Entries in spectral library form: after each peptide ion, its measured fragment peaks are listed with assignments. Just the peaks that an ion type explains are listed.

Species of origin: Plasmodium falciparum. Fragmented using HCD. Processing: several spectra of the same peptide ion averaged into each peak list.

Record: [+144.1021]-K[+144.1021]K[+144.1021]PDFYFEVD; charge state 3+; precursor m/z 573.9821
136.0757 3 imm. Y
145.1087 2 tag ion
277.1182 4 internal FE
283.1441 2 internal FY-CO
311.1383 2 internal FY
345.2556 1 b2++
376.1865 1 internal FEV
451.2943 71 b4++
524.8286 23 b5++
606.3607 71 b6++
679.8948 37 b7++
689.5041 1 b2
744.4162 100 b8++
793.9507 5 b9++
901.5831 4 b4
Confidence: firm, 99%

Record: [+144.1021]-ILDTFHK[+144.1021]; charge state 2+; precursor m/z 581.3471
110.0715 32 imm. H
145.1090 100 tag ion
201.1241 2 internal LD-CO
229.1192 2 internal LD
230.1987 18 a1
258.1940 26 b1
285.1357 3 internal FH
291.2157 92 y1
330.1672 2 internal LDT
371.2786 7 b2
386.1841 3 internal TFH
410.2651 4 y2-H2O
428.2753 54 y2
486.3063 34 b3
569.3440 11 b4-H2O
572.3454 8 p-H2O++
575.3445 14 y3
587.3537 9 b4
658.3807 2 y4-H2O
676.3924 29 y4
706.4293 3 a5
716.4134 5 b5-H2O
734.4245 5 b5
773.4091 2 y5-H2O
791.4196 17 y5
843.4889 2 a6
871.4835 3 b6
886.4950 3 y6-H2O
904.5043 28 y6
Confidence: firm, 99%

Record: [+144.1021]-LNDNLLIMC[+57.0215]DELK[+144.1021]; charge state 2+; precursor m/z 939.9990
145.1084 26 tag ion
258.1927 9 b1
291.2144 73 y1
404.2990 54 y2
487.2630 100 b3
515.3305 32 y3-H2O
533.3413 39 y3
573.3058 8 a4
584.2795 13 b4-NH3
601.3056 92 b4
648.3706 17 y4
686.3969 18 a5
714.3898 68 b5
808.3963 19 y5
810.4532 11 b6-NH3
827.4756 37 b6
1052.5239 16 y7
Confidence: firm, 99%

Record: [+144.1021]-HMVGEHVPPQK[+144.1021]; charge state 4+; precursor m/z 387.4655
102.0555 6 imm. E
104.0534 3 imm. M
110.0718 100 imm. H
145.1087 20 tag ion
250.1550 4 y3-NH3++
258.6684 10 y3++
282.1701 9 b1
291.2166 82 y1
307.1951 7 y4++
324.1322 5 internal GEH
395.2045 5 b2-H2O
401.2664 4 y2-H2O
402.2492 22 y2-NH3
413.2110 8 b2
418.2065 12 b6++
419.2768 6 y2
512.2807 5 b3
516.3302 14 y3
569.3026 6 b4
613.3841 4 y4
670.3503 4 a5
698.3458 17 b5
Confidence: firm, 99%

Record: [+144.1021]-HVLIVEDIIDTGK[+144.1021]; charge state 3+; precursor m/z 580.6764
110.0715 16 imm. H
145.1087 14 tag ion
185.1653 4 internal VL-CO
199.0719 3 internal DT-H2O
199.1810 6 internal LI-CO
201.1238 19 internal VE-CO
213.1603 5 internal VL
217.0824 6 internal DT
227.0669 8 internal ED-H2O
227.1762 3 internal LI
229.1188 19 internal VE
245.0774 11 internal ED
247.6654 4 b3++
282.1698 14 b1
291.2156 44 y1
304.2071 8 b4++
330.1675 2 internal IDT
330.1973 6 y5-H2O++
342.2035 3 internal IVE
344.1461 19 internal VED
348.2373 54 y2
353.7414 7 b5++
381.2381 32 b2
418.2629 7 b6++
431.2752 6 y3-H2O
449.2855 85 y3
457.2304 5 internal IVED
466.3281 6 a3
475.7765 43 b7++
494.3225 70 b3
546.3024 24 y4-H2O
564.3130 100 y4
607.4070 76 b4
659.3871 11 y5-H2O
677.3975 49 y5
706.4758 25 b5
790.4823 4 y6
835.5190 9 b6
905.5099 5 y7
950.5462 68 b7
1063.6312 11 b8
Confidence: firm, 99%